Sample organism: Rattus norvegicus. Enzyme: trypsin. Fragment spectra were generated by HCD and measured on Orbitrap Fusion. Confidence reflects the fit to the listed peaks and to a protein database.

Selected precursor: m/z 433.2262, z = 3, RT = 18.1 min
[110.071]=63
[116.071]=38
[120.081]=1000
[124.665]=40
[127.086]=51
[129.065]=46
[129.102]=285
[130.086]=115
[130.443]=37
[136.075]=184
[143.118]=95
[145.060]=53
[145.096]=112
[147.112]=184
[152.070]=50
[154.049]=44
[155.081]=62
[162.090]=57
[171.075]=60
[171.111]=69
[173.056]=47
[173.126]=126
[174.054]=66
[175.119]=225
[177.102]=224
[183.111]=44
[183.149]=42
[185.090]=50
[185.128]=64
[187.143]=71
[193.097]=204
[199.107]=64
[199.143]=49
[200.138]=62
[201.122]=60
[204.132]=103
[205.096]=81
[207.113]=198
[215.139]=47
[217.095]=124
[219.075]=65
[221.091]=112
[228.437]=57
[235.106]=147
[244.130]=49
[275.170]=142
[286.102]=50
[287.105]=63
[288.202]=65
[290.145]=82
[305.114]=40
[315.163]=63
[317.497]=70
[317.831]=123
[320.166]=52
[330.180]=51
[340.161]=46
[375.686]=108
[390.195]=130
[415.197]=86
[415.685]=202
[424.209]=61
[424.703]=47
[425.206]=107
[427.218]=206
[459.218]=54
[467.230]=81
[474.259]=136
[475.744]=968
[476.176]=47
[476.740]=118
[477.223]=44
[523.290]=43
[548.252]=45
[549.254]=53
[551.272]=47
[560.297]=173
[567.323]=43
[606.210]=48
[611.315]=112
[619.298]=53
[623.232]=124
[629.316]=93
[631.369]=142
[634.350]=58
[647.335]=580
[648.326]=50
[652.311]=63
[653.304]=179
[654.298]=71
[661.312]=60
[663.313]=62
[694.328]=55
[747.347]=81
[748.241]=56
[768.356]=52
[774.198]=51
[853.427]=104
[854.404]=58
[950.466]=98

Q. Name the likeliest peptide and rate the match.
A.
- FSLPGGQHAAQGK (prob. 0.99)

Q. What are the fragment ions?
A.
ion	m/z
imm H	110.071
imm F	120.081
y1-H2O	129.102
y1-NH3	130.086
y1	147.112
y2	204.132
a2	207.113
b2-H2O	217.095
b2	235.106
y3-NH3	315.163
y10+++	317.497
b3-H2O	330.180
internal-PGGQ	340.161
y8-NH3++	390.195
y9++	427.218
y10-NH3++	467.230
y5	474.259
y10++	475.744
internal-PGGQHA	548.252
y6	611.315
y9	853.427
y10	950.466